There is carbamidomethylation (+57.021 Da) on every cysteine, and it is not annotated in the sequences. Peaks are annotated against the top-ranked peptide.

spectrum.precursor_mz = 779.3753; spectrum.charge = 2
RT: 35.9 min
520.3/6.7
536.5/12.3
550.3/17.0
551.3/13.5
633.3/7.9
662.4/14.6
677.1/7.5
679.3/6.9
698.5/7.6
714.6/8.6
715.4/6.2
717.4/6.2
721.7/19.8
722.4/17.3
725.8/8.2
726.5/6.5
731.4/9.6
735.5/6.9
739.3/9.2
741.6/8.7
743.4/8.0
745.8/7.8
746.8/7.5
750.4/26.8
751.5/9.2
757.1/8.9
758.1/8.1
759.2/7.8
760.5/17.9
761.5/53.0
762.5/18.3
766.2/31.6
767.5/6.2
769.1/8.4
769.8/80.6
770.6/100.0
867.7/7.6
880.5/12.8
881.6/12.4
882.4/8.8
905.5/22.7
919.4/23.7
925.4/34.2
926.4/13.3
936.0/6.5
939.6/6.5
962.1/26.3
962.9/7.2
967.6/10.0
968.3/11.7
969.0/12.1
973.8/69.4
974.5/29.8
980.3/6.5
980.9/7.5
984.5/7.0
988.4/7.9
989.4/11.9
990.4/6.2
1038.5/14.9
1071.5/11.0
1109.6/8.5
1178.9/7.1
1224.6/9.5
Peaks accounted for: 739.3 y6, 925.4 y8, 1038.5 y9, 1109.6 y10, 1224.6 y11, 520.3 b5, 633.3 b6, 722.4 y6-17, 662.4 y12^2 or a7, 770.6 precursor-18^2, 926.4 y8+i
Leading candidate: AYVDALGEDADKYK
Posterior probability: 0.99
Modified residues: none
Formula: C69H104N16O25
Calculated mass: 1556.7359 Da
Error: +0.1 ppm
Intensity explained: 23%
Species: Chlamydomonas reinhardtii
Measured neutral mass: 1556.736 Da

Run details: The sample derives from Chlamydomonas reinhardtii. The sample: run type: fraction series; material: whole cells; fraction: 50. Digestion enzyme: trypsin. Fragmentation technique: CID. The fragment scans are low resolution (about ±0.5 m/z).